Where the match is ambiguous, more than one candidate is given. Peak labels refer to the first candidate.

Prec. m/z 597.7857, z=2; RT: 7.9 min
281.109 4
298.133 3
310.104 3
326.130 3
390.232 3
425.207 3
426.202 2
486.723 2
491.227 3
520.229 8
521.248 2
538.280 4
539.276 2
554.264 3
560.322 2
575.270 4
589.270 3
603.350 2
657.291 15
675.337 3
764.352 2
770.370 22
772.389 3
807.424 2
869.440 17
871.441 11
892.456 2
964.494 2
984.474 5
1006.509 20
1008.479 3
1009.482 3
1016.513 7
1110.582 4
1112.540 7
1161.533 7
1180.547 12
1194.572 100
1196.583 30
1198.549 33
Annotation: y4 = 520.229, y5 = 657.291, y6 = 770.370, y7 = 869.440, y8 = 1006.509, b2 = 326.130, b4 = 538.280, b5 = 675.337, a2 = 298.133, p-NH3 2+ = 589.270
Possible peptides:
1. (+57.02)-MHVLHC(+57.02)QGR | 50%
2. M(+57.02)HVLHC(+57.02)QGR | 35%
3. something unlisted | 15%
Source protein: Complement component C7 (C7, P10643); Position in protein: 745-753; Organism: Homo sapiens

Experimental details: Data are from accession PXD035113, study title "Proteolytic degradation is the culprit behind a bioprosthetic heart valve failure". Sample from Homo sapiens. The peptides result from digestion with trypsin. Acquisition was done on maXis.